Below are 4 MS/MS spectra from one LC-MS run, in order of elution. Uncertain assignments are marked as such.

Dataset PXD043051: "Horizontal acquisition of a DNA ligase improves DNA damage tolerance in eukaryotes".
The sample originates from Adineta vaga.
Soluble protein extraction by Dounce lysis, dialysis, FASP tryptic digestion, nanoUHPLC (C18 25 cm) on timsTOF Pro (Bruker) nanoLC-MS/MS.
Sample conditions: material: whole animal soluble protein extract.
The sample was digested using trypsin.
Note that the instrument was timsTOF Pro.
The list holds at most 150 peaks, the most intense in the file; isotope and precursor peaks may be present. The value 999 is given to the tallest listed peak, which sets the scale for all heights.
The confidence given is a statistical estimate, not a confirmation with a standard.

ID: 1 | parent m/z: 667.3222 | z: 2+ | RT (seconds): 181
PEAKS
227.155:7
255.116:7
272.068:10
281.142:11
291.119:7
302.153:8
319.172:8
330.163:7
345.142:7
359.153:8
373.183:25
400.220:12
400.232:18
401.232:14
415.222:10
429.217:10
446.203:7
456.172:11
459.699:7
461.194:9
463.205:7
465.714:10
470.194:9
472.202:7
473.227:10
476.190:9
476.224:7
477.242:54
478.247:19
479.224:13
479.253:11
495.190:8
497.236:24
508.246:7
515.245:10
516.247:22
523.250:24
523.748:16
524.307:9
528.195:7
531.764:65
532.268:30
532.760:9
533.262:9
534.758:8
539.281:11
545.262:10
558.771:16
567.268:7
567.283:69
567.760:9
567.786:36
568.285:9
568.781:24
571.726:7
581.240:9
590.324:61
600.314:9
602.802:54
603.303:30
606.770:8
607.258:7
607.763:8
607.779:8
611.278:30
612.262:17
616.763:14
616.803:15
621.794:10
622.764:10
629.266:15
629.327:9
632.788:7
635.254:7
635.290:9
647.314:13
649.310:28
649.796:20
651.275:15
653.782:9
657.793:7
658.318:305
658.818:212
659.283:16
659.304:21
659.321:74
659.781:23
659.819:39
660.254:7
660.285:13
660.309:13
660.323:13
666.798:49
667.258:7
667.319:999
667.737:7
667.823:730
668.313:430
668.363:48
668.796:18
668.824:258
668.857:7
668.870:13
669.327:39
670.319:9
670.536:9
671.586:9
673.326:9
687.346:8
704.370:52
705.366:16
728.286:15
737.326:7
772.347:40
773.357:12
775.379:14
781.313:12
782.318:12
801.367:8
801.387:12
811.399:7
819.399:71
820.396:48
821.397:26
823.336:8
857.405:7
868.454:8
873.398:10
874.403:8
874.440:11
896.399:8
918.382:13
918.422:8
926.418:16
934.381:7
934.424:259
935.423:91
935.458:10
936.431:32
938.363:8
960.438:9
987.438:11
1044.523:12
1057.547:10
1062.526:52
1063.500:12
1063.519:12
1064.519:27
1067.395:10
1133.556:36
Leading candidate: EAAKN[Deamidated]DNLSAGSR, probability 0.99
PTMs: deamidation on N5
Molecular formula: C52H88N18O23
Observed mass: 1332.630 Da
Stretches of unproven order: S9-A10, G11-R13
Peak annotations: 319.172 = y3, 373.183 = y4-17, 400.220 = b4, 477.242 = y5, 478.247 = y5 isotope, 479.253 = y5 2nd isotope, 497.236 = b5-18, 515.245 = b5, 523.250 = y10-17^2, 523.748 = y10-17^2 isotope, 531.764 = y10^2, 532.268 = y10^2 isotope, 558.771 = y11-17^2, 567.283 = y11^2, 567.786 = y11^2 isotope, 568.285 = y11^2 2nd isotope, 590.324 = y6, 602.802 = y12^2, 603.303 = y12^2 isotope, 612.262 = b6-18, 658.318 = p-18^2, 658.818 = p-18^2 isotope, 659.321 = p-18^2 2nd isotope, 659.819 = p-18^2 3rd isotope, 667.319 = p^2, 667.823 = p^2 isotope, 687.346 = y7-17, 704.370 = y7, 801.387 = y8-18, 819.399 = y8, 820.396 = y8 isotope, 821.397 = y8 2nd isotope, 857.405 = b8, 926.418 = b9-18, 934.424 = y9, 935.423 = y9 isotope, 936.431 = y9 2nd isotope, 1062.526 = y10, 1133.556 = y11

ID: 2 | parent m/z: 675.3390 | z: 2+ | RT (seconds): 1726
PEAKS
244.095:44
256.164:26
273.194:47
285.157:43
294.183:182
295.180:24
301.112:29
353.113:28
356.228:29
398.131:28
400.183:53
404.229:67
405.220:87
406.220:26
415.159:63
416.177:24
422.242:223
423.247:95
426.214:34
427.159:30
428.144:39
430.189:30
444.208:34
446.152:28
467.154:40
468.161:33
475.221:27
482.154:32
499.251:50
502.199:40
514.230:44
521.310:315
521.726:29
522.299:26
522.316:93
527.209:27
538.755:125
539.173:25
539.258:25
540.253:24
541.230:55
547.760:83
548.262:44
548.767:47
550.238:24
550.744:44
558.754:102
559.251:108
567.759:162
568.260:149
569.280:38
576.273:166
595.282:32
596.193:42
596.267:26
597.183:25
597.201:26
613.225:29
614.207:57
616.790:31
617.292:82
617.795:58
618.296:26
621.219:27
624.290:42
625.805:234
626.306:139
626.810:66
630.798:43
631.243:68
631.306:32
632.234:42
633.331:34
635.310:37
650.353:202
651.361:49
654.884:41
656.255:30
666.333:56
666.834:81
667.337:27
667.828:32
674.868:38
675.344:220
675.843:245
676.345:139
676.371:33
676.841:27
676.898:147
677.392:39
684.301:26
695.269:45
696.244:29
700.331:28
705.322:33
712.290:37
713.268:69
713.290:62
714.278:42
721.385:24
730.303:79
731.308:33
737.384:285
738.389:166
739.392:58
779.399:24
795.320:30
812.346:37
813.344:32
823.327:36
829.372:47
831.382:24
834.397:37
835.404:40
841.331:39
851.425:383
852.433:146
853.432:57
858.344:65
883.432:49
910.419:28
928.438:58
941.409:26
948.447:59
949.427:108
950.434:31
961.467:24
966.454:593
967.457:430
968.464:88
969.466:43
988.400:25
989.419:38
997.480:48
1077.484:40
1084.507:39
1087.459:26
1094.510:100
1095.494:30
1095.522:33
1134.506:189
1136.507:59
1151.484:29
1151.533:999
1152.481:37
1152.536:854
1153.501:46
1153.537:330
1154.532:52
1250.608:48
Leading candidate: VVGQDNSEVQFK, probability 0.75 or something else, probability 0.25
Observed mass: 1348.663 Da
Peak annotations: 244.095 = internal QD, 256.164 = b3, 285.157 = internal VGQ, 294.183 = y2, 301.112 = internal GQD, 400.183 = internal VGQD, 404.229 = y3-18, 405.220 = y3-17, 406.220 = y3-17 isotope, 415.159 = internal GQDN, 422.242 = y3, 423.247 = y3 isotope, 426.214 = y7^2, 444.208 = internal SEVQ, 446.152 = internal DNSE, 475.221 = y8-17^2, 499.251 = b5, 521.310 = y4, 522.316 = y4 isotope, 538.755 = y9-18^2, 539.258 = y9-18^2 isotope, 547.760 = y9^2, 548.262 = y9^2 isotope, 548.767 = y9^2 2nd isotope, 567.759 = y10-17^2, 568.260 = y10-17^2 isotope, 576.273 = y10^2, 595.282 = b6-18, 596.267 = b6-17, 617.292 = y11-17^2, 617.795 = y11-17^2 isotope, 618.296 = y11-17^2 2nd isotope, 625.805 = y11^2, 626.306 = y11^2 isotope, 626.810 = y11^2 2nd isotope, 633.331 = y5-17, 650.353 = y5, 651.361 = y5 isotope, 666.333 = p-18^2, 666.834 = p-17^2, 667.337 = p-17^2 isotope, 675.344 = p^2, 675.843 = p^2 isotope, 676.345 = p^2 2nd isotope, 676.841 = p^2 3rd isotope, 700.331 = b7, 737.384 = y6, 738.389 = y6 isotope, 739.392 = y6 2nd isotope, 812.346 = b8-17, 813.344 = b8-17 isotope, 829.372 = b8, 834.397 = y7-17, 835.404 = y7-17 isotope, 851.425 = y7, 852.433 = y7 isotope, 853.432 = y7 2nd isotope, 910.419 = b9-18, 928.438 = b9, 948.447 = y8-18, 949.427 = y8-17, 950.434 = y8-17 isotope, 966.454 = y8, 967.457 = y8 isotope, 968.464 = y8 2nd isotope, 969.466 = y8 3rd isotope, 1077.484 = y9-17, 1094.510 = y9, 1095.522 = y9 isotope, 1134.506 = y10-17, 1151.533 = y10, 1152.536 = y10 isotope, 1153.537 = y10 2nd isotope, 1154.532 = y10 3rd isotope, 1250.608 = y11

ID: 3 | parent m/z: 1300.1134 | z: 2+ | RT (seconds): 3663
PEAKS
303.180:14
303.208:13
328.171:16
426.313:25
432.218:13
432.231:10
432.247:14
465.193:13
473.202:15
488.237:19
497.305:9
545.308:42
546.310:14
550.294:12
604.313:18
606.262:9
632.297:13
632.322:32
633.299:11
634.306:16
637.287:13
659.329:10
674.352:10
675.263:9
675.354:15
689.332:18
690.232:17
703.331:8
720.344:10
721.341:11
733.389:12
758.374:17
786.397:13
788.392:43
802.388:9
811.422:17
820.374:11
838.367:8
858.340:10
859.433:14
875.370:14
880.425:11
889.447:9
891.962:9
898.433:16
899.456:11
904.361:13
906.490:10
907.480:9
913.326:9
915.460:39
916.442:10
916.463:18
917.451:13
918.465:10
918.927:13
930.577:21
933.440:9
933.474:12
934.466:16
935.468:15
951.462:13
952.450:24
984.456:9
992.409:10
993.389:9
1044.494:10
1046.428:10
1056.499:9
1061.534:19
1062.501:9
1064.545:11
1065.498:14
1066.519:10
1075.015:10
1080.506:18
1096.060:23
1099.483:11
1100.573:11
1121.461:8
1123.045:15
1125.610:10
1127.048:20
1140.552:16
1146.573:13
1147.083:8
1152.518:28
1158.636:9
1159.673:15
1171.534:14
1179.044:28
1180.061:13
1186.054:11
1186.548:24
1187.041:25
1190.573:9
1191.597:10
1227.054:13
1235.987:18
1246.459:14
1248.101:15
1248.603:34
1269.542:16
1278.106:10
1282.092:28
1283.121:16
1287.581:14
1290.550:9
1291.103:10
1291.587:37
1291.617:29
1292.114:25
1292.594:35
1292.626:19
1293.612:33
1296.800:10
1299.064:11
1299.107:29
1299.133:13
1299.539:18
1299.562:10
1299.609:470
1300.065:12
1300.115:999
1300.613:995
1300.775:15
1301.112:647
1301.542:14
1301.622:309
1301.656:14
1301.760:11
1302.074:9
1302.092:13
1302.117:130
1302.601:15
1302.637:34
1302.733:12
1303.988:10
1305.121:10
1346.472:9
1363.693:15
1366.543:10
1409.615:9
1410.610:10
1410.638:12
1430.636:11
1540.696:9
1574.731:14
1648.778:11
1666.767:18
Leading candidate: KPTDATSGTEKAFDEETVGAEEQR selected as M+3, probability 0.65 or something else, probability 0.35
Observed mass: 2598.212 Da (M+3 peak)
Peak annotations: 303.180 = y2, 432.218 = y3, 632.297 = y5, 633.299 = y5 isotope, 634.306 = y5 2nd isotope, 659.329 = b13-17^2, 689.332 = y6, 758.374 = b8, 788.392 = y7, 859.433 = b9, 889.447 = y8, 1186.054 = y22^2, 1186.548 = y22^2 isotope, 1187.041 = y22^2 2nd isotope, 1409.615 = y12, 1410.610 = y12 isotope

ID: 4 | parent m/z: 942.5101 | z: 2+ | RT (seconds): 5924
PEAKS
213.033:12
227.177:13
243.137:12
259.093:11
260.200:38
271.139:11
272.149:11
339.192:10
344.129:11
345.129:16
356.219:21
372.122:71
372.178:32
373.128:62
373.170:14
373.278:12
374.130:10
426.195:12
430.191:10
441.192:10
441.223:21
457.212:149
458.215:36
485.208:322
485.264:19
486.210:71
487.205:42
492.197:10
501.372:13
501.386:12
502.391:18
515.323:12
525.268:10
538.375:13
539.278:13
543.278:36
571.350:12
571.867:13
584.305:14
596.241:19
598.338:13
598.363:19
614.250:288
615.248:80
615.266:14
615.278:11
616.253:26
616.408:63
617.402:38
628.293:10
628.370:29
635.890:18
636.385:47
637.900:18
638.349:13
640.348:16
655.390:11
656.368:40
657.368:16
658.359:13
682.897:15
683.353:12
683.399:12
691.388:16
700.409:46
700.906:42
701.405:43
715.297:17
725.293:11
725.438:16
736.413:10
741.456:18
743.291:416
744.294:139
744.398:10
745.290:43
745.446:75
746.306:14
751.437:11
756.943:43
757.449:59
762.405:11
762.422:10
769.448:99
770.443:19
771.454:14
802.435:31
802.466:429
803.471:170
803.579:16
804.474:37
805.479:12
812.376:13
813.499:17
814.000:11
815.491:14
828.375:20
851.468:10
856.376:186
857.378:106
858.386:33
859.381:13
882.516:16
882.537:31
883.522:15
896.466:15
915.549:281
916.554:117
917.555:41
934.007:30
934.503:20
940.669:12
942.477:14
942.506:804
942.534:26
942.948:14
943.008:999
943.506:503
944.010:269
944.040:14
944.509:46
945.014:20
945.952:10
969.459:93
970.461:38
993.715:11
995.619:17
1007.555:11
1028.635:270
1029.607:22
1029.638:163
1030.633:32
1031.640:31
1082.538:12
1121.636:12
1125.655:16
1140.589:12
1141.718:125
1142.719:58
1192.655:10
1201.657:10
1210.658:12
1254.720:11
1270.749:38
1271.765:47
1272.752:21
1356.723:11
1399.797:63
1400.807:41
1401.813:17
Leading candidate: C[Pyro-carbamidomethyl]DLIEEIIIGEDKLIK, probability 0.75 or something else, probability 0.25
Observed mass: 1883.006 Da
Peak annotations: 227.177 = internal LI, 259.093 = internal EE, 260.200 = y2, 344.129 = a3, 356.219 = internal LIE, 372.122 = b3, 372.178 = internal IEE, 373.170 = internal EDK, 373.278 = y3, 430.191 = internal GEDK, 457.212 = a4, 458.215 = a4 isotope, 485.208 = b4, 486.210 = b4 isotope, 501.372 = y4, 596.241 = b5-18, 614.250 = b5, 616.408 = y5, 635.890 = y11^2, 691.388 = y12-18^2, 700.409 = y12^2, 700.906 = y12^2 isotope, 701.405 = y12^2 2nd isotope, 715.297 = a6, 725.293 = b6-18, 743.291 = b6, 744.294 = b6 isotope, 745.290 = b6 2nd isotope, 745.446 = y6, 756.943 = y13^2, 757.449 = y13^2 isotope, 802.466 = y7, 803.471 = y7 isotope, 804.474 = y7 2nd isotope, 805.479 = y7 3rd isotope, 813.499 = y14^2, 814.000 = y14^2 isotope, 828.375 = a7, 856.376 = b7, 857.378 = b7 isotope, 858.386 = b7 2nd isotope, 859.381 = b7 3rd isotope, 915.549 = y8, 916.554 = y8 isotope, 917.555 = y8 2nd isotope, 934.007 = p-17^2, 934.503 = p-17^2 isotope, 942.506 = p^2, 943.008 = p^2 isotope, 943.506 = p^2 2nd isotope, 944.010 = p^2 3rd isotope, 969.459 = b8, 970.461 = b8 isotope, 1028.635 = y9, 1029.638 = y9 isotope, 1030.633 = y9 2nd isotope, 1031.640 = y9 3rd isotope, 1082.538 = b9, 1141.718 = y10, 1142.719 = y10 isotope, 1270.749 = y11, 1399.797 = y12, 1400.807 = y12 isotope, 1401.813 = y12 2nd isotope